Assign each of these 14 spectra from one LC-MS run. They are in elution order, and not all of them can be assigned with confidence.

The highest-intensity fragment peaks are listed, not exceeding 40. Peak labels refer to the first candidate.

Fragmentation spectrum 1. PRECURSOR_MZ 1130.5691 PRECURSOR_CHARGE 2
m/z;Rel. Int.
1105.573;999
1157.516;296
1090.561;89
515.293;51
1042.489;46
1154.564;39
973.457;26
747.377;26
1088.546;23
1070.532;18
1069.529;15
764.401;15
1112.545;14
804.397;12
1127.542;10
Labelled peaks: no ion series assigned
Top candidate: unidentified

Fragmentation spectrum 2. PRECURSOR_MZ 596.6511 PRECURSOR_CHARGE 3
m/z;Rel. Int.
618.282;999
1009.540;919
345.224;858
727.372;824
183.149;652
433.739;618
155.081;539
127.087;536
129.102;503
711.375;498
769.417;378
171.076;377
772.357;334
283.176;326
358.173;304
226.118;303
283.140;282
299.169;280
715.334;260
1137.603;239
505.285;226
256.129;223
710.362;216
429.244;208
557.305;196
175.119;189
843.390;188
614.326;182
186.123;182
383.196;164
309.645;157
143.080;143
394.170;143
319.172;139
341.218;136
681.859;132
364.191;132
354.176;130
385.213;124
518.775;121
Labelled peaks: 175.119 -> y1 +R, 345.224 -> y3 +GL, 557.305 -> y5 +PD, 614.326 -> y6 +G, 727.372 -> y7 +P[Oxidation], 364.191 -> y7^2, 1009.540 -> y10 +PGK, 1137.603 -> y12 +GA, 681.859 -> y14^2 +PQ, 256.129 -> b3 +TGP, 226.118 -> int GAP, 283.140 -> int GPQ, 283.176 -> int PGK, 299.169 -> int GKP[Oxidation], 354.176 -> int PQGA, 383.196 -> int PDGL
Top candidate: TGPIGPQGAPGKP[Oxidation]GPDGLR - fair, 80%; or TGPIGPQGAP[Oxidation]GKPGPDGLR - speculative, 10%
These differ only in where the modification sits.

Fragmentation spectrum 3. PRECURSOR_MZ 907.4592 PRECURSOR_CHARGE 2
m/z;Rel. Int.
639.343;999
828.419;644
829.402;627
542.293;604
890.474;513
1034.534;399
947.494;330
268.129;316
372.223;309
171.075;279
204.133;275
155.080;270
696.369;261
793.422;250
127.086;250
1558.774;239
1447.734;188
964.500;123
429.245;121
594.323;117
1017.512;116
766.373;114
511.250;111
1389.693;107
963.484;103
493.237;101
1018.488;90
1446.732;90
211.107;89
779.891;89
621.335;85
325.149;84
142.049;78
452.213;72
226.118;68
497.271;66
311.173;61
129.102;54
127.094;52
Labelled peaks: 204.133 -> y2 +GK, 372.223 -> y4 +PA, 429.245 -> y5 +G, 542.293 -> y6 +P[Oxidation], 639.343 -> y7 +P, 696.369 -> y8 +G, 793.422 -> y9 +P, 890.474 -> y10 +P, 947.494 -> y11 +G, 1034.534 -> y12 +S, 1558.774 -> y18, 779.891 -> y18^2, 828.419 -> y19^2 +P, 129.102 -> y1-H2O, 1017.512 -> y12-NH3, 127.086 -> int GP-CO, 155.080 -> int GP, 171.075 -> int P[Oxidation]G, 211.107 -> int PP[Oxidation], 226.118 -> int GPA, 268.129 -> int GPP[Oxidation], 325.149 -> int GPP[Oxidation]G, 452.213 -> int PP[Oxidation]GPS, 493.237 -> int PP[Oxidation]GPAG
Top candidate: TGPP[Oxidation]GPSGISGPPGPP[Oxidation]GPAGK - fair, 65%; or none of these - speculative, 35%

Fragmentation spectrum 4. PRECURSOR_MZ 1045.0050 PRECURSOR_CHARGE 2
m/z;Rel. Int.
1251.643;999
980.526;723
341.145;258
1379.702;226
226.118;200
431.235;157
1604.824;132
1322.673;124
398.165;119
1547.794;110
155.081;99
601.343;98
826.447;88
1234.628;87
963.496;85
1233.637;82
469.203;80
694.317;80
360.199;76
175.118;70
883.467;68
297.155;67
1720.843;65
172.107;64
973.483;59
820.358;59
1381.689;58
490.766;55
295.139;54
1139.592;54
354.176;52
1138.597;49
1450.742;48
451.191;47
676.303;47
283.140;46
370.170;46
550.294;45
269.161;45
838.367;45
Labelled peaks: 175.118 -> y1 +R, 360.199 -> y3 +GQ, 431.235 -> y4 +A, 601.343 -> y6 +GI, 826.447 -> y8 +PQ, 883.467 -> y9 +G, 980.526 -> y10 +P, 1138.597 -> y12 +GT, 1251.643 -> y13 +P[Oxidation], 1322.673 -> y14 +A, 1379.702 -> y15 +G, 1450.742 -> y16 +A, 1547.794 -> y17 +P, 1604.824 -> y18 +G, 370.170 -> b5, 838.367 -> b11, 963.496 -> y10-NH3, 1233.637 -> y13-H2O, 1234.628 -> y13-NH3, 820.358 -> b11-H2O, 155.081 -> int PG, 226.118 -> int PQ, 283.140 -> int GPQ, 297.155 -> int PAGA, 341.145 -> int PGAD, 398.165 -> int PGADG, 550.294 -> int PGPQGI, 1139.592 -> y12 M+1
Top candidate: GSPGADGPAGAP[Oxidation]GTPGPQGIAGQR - good, 90%

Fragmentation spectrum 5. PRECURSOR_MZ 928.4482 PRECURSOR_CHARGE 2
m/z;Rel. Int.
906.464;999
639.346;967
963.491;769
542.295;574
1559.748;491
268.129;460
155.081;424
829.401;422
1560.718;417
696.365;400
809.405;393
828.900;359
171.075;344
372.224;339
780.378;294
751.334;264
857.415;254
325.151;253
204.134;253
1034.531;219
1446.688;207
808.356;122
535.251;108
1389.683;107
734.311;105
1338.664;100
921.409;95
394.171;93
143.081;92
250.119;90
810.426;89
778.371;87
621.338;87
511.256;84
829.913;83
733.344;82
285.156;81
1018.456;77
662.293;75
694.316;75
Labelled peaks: 204.134 -> y2 +GK, 542.295 -> y6, 639.346 -> y7 +P, 696.365 -> y8 +G, 809.405 -> y9 +P[Oxidation], 906.464 -> y10 +P, 963.491 -> y11 +G, 511.256 -> b6, 621.338 -> y7-H2O, 143.081 -> int P[Oxidation]G-CO, 155.081 -> int GP, 171.075 -> int P[Oxidation]G, 268.129 -> int GPP[Oxidation], 325.151 -> int GPP[Oxidation]G
Top candidate: VGPP[Oxidation]GSNGNPGPP[Oxidation]GPPGPSGK - speculative, 25%; or VGPPGSNGNP[Oxidation]GPP[Oxidation]GPPGPSGK - speculative, 10%; or none of these - fair, 65%
These differ only in where the modification sits.

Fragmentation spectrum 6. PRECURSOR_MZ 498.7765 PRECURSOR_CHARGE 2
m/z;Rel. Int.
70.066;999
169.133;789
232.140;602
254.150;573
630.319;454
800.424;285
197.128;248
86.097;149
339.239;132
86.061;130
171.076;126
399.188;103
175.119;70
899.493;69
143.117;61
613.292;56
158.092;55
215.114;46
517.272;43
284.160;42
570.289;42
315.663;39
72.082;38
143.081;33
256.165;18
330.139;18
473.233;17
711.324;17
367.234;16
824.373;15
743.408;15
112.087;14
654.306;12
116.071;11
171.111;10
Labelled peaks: no ion series assigned
Top candidate: unknown

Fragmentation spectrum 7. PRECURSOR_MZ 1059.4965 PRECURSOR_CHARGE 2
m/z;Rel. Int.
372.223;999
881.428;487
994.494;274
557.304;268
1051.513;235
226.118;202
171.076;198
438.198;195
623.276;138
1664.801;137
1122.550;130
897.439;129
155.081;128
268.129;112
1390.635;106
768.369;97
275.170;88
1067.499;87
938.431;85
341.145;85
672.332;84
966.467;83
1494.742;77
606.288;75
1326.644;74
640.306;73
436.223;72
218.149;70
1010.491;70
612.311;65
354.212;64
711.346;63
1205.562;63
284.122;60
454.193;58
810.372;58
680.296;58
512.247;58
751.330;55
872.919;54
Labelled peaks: 218.149 -> y2 +AK, 275.170 -> y3 +G, 372.223 -> y4 +P, 557.304 -> y6 +GQ, 672.332 -> y7 +D, 897.439 -> y10 +PGA, 994.494 -> y11 +P, 1051.513 -> y12 +G, 1122.550 -> y13 +A, 1326.644 -> y15 +GF, 1494.742 -> y17 +PA, 1664.801 -> y19 +P[Oxidation]G, 881.428 -> y20^2 +P, 966.467 -> y22^2 +P[Oxidation]G, 454.193 -> b5, 354.212 -> y4-H2O, 872.919 -> y20-NH3^2, 155.081 -> int GP, 171.076 -> int P[Oxidation]G, 226.118 -> int QP, 268.129 -> int P[Oxidation]GP, 341.145 -> int PGAD, 438.198 -> int P[Oxidation]GPP[Oxidation]G
Top candidate: GEP[Oxidation]GPP[Oxidation]GPAGFAGPPGADGQPGAK - tentative, 50%; or GEPGP[Oxidation]P[Oxidation]GPAGFAGPPGADGQPGAK - speculative, 20%; or none of these - speculative, 30%
These differ only in where the modification sits.

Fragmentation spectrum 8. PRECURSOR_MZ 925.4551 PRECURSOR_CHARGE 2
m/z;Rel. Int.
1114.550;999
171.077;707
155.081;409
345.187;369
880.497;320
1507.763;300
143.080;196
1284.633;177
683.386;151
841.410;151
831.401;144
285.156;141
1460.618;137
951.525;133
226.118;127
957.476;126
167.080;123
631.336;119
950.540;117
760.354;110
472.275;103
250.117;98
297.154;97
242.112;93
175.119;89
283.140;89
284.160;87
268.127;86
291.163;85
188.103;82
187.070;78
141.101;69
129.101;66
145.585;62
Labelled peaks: 175.119 -> y1 +R, 345.187 -> y3 +P[Oxidation]G, 760.354 -> y8, 831.401 -> y9 +A, 1114.550 -> y12 +P[Oxidation]GL, 1284.633 -> y14 +GL, 155.081 -> b2 +GP, 268.127 -> b3 +P[Oxidation], 1507.763 -> y16-H2O, 250.117 -> b3-H2O, 143.080 -> int P[Oxidation]G-CO, 171.077 -> int P[Oxidation]G, 187.070 -> int GE, 242.112 -> int P[Oxidation]Q, 284.160 -> int GLP[Oxidation]
Top candidate: GPP[Oxidation]GP[Oxidation]QGLP[Oxidation]GLAGTAGEP[Oxidation]GR - speculative, 30%; or GP[Oxidation]P[Oxidation]GPQGLP[Oxidation]GLAGTAGEP[Oxidation]GR - speculative, 5%; or none of these - fair, 65%
These differ only in where the modification sits.

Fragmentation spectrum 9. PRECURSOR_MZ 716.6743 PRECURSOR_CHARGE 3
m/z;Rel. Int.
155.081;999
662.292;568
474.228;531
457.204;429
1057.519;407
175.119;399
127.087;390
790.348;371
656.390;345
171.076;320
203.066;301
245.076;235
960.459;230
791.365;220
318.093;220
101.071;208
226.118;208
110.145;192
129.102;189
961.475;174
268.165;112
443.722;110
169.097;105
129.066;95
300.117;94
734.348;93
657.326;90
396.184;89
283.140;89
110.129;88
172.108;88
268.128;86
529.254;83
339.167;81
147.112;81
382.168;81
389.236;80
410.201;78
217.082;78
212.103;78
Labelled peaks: 175.119 -> y1 +R, 474.228 -> y4 +P[Oxidation]GE, 662.292 -> y6 +GM, 790.348 -> y7 +Q, 960.459 -> y9 +GL, 1057.519 -> y10 +P, 529.254 -> y10^2, 129.066 -> b2 +GA, 734.348 -> b9, 791.365 -> b10 +G, 457.204 -> y4-NH3, 101.071 -> a2, 172.108 -> a3, 127.087 -> int GP-CO, 155.081 -> int GP, 171.076 -> int P[Oxidation]G, 226.118 -> int AGP, 268.128 -> int GPP[Oxidation], 268.165 -> int PGL, 300.117 -> int P[Oxidation]GE, 339.167 -> int AGPP[Oxidation], 410.201 -> int PP[Oxidation]GAA
Top candidate: GAAGPP[Oxidation]GPP[Oxidation]GAAGTPGLQGMP[Oxidation]GER - speculative, 30%; or none of these - fair, 70%

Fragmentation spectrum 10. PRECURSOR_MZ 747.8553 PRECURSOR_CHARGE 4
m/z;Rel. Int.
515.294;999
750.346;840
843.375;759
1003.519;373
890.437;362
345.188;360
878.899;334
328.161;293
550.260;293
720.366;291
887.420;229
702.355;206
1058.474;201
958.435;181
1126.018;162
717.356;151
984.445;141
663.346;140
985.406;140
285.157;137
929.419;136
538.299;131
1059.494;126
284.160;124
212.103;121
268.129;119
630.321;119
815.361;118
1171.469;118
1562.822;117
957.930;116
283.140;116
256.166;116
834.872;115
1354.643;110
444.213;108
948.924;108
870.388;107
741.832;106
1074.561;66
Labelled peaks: 345.188 -> y3 +P[Oxidation]GR, 515.294 -> y5 +GL, 630.321 -> y6 +D, 717.356 -> y7 +S, 887.420 -> y9 +P[Oxidation]G, 444.213 -> y9^2, 1058.474 -> y11 +GN, 750.346 -> y15^2, 843.375 -> y17^2 +GE, 878.899 -> y18^2 +A, 929.419 -> y19^2 +T, 957.930 -> y20^2 +G, 268.129 -> b3 +GPP[Oxidation], 550.260 -> b6 +GPQ, 720.366 -> b8 +GL, 890.437 -> b10 +P[Oxidation]G, 1003.519 -> b11 +L, 1074.561 -> b12 +A, 328.161 -> y3-NH3, 870.388 -> y9-NH3, 984.445 -> y10-NH3, 741.832 -> y15-NH3^2, 834.872 -> y17-NH3^2, 948.924 -> y20-H2O^2, 1126.018 -> y24-H2O^2, 702.355 -> b8-H2O, 283.140 -> int GPQ, 284.160 -> int GLP[Oxidation], 958.435 -> y20^2 M+1
Top candidate: GPP[Oxidation]GPQGLP[Oxidation]GLAGTAGEP[Oxidation]GRDGNP[Oxidation]GSDGLP[Oxidation]GR - fair, 70%; or none of these - speculative, 30%

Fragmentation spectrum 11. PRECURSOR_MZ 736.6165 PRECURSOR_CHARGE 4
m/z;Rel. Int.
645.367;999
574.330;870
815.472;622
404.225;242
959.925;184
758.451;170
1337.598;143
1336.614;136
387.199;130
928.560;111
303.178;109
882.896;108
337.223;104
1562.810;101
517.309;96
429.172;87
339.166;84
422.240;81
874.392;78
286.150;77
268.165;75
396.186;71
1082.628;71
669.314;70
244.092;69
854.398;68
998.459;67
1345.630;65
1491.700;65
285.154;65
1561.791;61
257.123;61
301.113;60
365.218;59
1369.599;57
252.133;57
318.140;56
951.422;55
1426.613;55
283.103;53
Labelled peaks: 303.178 -> y3 +GAR, 404.225 -> y4 +T, 517.309 -> y5 +I, 574.330 -> y6 +G, 645.367 -> y7 +A, 758.451 -> y8 +I, 815.472 -> y9 +G, 928.560 -> y10 +L, 1082.628 -> y12 +GP, 244.092 -> b3 +GDA, 301.113 -> b4 +G, 429.172 -> b5 +Q, 1369.599 -> b15, 1426.613 -> b16 +G, 882.896 -> b20^2, 959.925 -> b22^2 +PG, 286.150 -> y3-NH3, 387.199 -> y4-NH3, 283.103 -> b4-H2O, 951.422 -> b22-NH3^2, 252.133 -> int PGP, 257.123 -> int AGQ, 268.165 -> int GPL, 339.166 -> int PP[Oxidation]GA, 365.218 -> int PGPL, 396.186 -> int QGPP[Oxidation], 422.240 -> int PGPLG
Top candidate: GDAGQP[Oxidation]GEKGSP[Oxidation]GAQGPP[Oxidation]GAPGPLGIAGITGAR - tentative, 55%; or GDAGQP[Oxidation]GEKGSP[Oxidation]GAQGPPGAP[Oxidation]GPLGIAGITGAR - speculative, 15%; or none of these - speculative, 30%
These differ only in where the modification sits.

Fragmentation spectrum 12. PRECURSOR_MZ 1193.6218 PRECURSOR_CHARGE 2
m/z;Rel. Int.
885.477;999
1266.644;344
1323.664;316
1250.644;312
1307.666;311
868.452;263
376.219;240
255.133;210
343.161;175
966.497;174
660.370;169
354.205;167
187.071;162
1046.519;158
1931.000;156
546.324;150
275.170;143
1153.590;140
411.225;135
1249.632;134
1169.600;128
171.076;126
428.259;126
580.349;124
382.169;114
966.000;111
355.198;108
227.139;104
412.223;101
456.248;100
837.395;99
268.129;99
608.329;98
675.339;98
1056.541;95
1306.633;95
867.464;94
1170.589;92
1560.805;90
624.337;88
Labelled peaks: 275.170 -> y3 +GAK, 376.219 -> y4 +T, 546.324 -> y6 +GL, 660.370 -> y7 +N, 885.477 -> y10 +PGA, 1056.541 -> y12 +GN, 1153.590 -> y13 +P, 1250.644 -> y14 +P, 1307.666 -> y15 +G, 1560.805 -> y18 +GPV, 1931.000 -> y22, 966.000 -> y22^2, 187.071 -> b2 +GE, 343.161 -> b4 +VG, 456.248 -> b5 +L, 867.464 -> y10-H2O, 868.452 -> y10-NH3, 268.129 -> b3-H2O, 171.076 -> int P[Oxidation]G, 227.139 -> int LP[Oxidation], 355.198 -> int LSGP, 966.497 -> y22^2 M+1
Top candidate: GEVGLP[Oxidation]GLSGPVGPPGNPGANGLTGAK - fair, 70%; or GEVGLPGLSGPVGPP[Oxidation]GNPGANGLTGAK - speculative, 5%; or none of these - speculative, 25%
These differ only in where the modification sits.

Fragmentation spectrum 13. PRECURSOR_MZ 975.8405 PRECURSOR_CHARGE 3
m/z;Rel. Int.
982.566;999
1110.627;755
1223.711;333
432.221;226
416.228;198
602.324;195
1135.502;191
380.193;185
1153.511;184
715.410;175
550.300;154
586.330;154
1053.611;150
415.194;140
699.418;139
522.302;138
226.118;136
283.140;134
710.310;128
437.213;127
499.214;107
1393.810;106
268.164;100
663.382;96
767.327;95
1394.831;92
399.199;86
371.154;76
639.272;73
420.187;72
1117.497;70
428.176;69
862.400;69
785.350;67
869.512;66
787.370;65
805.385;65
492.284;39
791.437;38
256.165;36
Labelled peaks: 416.228 -> y4, 586.330 -> y6 +GL, 699.418 -> y7 +L, 869.512 -> y9 +GI, 982.566 -> y10 +P[Oxidation], 1053.611 -> y11 +A, 1110.627 -> y12 +G, 1223.711 -> y13 +L, 1393.810 -> y15 +GL, 428.176 -> b5, 499.214 -> b6 +A, 785.350 -> b10, 1153.511 -> b14, 399.199 -> y4-NH3, 639.272 -> b8-H2O, 710.310 -> b9-H2O, 767.327 -> b10-H2O, 1135.502 -> b14-H2O, 226.118 -> int PQ, 268.164 -> int GLP, 283.140 -> int GPQ, 371.154 -> int PSGE, 380.193 -> int PGPQ, 437.213 -> int PGPQG, 550.300 -> int PGPQGL
Top candidate: GPSGEAGTAGPP[Oxidation]GTPGPQGLLGAP[Oxidation]GILGLPGSR - speculative, 30%; or none of these - fair, 70%

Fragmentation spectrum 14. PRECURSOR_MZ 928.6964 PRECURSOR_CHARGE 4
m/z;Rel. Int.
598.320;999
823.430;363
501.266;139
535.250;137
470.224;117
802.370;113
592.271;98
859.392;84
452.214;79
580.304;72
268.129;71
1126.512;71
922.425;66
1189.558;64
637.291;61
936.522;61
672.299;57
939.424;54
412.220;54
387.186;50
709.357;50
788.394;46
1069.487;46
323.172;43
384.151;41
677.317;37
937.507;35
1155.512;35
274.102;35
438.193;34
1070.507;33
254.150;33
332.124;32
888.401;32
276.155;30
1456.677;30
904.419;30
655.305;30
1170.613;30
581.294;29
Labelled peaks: 276.155 -> y2 +EK, 501.266 -> y4 +PQ, 598.320 -> y5 +P, 823.430 -> y7 +PQ, 412.220 -> y7^2, 936.522 -> y8 +L, 1170.613 -> y10 +SF, 274.102 -> b3 +TGD, 655.305 -> b8, 922.425 -> b11 +PP[Oxidation]G, 1189.558 -> b14 +PP[Oxidation]G, 1456.677 -> b17 +PP[Oxidation]G, 387.186 -> y3-NH3, 580.304 -> y5-H2O, 581.294 -> y5-NH3, 709.357 -> y6-NH3, 384.151 -> b5-H2O, 637.291 -> b8-H2O, 904.419 -> b11-H2O, 254.150 -> int GPV, 268.129 -> int GPP[Oxidation], 323.172 -> int PQP, 452.214 -> int PPQE, 535.250 -> int PP[Oxidation]GPP[Oxidation]G
Top candidate: TGDAGPVGPP[Oxidation]GPP[Oxidation]GPP[Oxidation]GP[Oxidation]PGPPSAGFDFSFLPQPPQEK - speculative, 15%; or TGDAGPVGPP[Oxidation]GPP[Oxidation]GP[Oxidation]PGPP[Oxidation]GPPSAGFDFSFLPQPPQEK - speculative, 15%; or none of these - fair, 70%
These differ only in where the modification sits.

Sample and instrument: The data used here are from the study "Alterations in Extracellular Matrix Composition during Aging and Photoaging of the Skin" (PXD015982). The material is from Homo sapiens. Sample details: material: skin, inner arm (sun-protected); extract: insoluble ECM fraction (CNBr digest). The proteins had been digested by trypsin. Spectra were acquired on LTQ Orbitrap Velos.